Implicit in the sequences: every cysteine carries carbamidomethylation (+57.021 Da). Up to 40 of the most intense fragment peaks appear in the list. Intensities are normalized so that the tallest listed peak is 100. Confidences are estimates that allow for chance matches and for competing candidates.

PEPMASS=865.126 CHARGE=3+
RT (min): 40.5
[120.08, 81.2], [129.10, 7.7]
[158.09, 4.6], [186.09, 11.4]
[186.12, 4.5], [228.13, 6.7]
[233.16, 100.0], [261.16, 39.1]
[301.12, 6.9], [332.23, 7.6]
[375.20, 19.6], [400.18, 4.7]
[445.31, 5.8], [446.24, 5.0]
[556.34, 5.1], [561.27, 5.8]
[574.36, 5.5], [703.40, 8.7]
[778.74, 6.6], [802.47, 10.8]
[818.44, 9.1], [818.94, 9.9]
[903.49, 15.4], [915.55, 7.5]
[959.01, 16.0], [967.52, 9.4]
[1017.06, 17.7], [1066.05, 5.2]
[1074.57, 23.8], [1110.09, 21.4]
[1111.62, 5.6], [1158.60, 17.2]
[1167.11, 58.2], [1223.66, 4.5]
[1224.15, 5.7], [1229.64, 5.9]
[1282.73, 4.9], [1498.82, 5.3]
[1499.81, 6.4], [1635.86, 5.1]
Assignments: y3+ +GKK = 332.23 | y4+ +L = 445.31 | y5+ +E = 574.36 | y6+ +E = 703.40 | y7+ +V = 802.47 | y8+ +L = 915.55 | y10++ +PV = 556.34 | y12+ +NG = 1282.73 | y14+ +SE = 1498.82 | y15+ +H = 1635.86 | y15++ = 818.44 | y17++ +GI = 903.49 | y18++ +Q = 967.52 | y19++ +V = 1017.06 | y20++ +D = 1074.57 | y21++ +A = 1110.09 | y22++ +N = 1167.11 | y23++ +L = 1223.66 | b2+ +FL = 261.16 | b3+ +N = 375.20 | b4+ +A = 446.24 | b5+ +D = 561.27 | b23++ = 1224.15 | y1-H2O+ = 129.10 | y18-NH3++ = 959.01 | y20-NH3++ = 1066.05 | y22-NH3++ = 1158.60 | a2+ = 233.16 | internal NA-CO = 158.09 | internal NA = 186.09 | internal GK = 186.12 | internal LN = 228.13 | internal NAD = 301.12 | internal NADV = 400.18 | imm. F = 120.08 | y15++ isotope = 818.94 | y14+ isotope = 1499.81
Top candidate: FLNADVQGIHSENGPVLVEELGKK
Conf.: 0.99
Other possibilities: -
Calculated mass: 2592.3548 Da
Explained intensity: 97%
Precursor neutral mass: 2592.356 Da

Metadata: Organism: Homo sapiens. Sample conditions: strain: HEK293; material: cells; extract: anti-FLAG immunoprecipitate. Digestion was done with trypsin. Fragmentation was carried out by HCD.